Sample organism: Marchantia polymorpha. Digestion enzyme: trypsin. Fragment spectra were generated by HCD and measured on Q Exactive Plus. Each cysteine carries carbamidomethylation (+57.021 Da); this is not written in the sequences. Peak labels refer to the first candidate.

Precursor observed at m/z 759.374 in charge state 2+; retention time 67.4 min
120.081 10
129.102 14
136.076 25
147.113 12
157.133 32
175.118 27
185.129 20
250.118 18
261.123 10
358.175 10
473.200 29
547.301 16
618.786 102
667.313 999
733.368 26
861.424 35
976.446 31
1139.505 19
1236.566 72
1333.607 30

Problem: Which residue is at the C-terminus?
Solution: R, that is, arginine.

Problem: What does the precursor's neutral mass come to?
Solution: The calculation (m/z − 1.00728) × 2 returns 1516.733 Da.

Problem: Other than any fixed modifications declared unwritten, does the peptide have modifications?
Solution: No, there is none to report.

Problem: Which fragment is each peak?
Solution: 175.118 = y1 +R | 547.301 = y4 +ICV | 733.368 = y6 +GE | 861.424 = y7 +Q | 976.446 = y8 +D | 1139.505 = y9 +Y | 1236.566 = y10 +P | 618.786 = y10 2+ | 1333.607 = y11 +P | 667.313 = y11 2+ | 185.129 = b2 +AL | 157.133 = a2 | 261.123 = internal-PY | 358.175 = internal-PPY | 473.200 = internal-PPYD | 136.076 = imm. Y

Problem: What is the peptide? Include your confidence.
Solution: ALPPYDQGEICVR
Conf.: near certain, 99%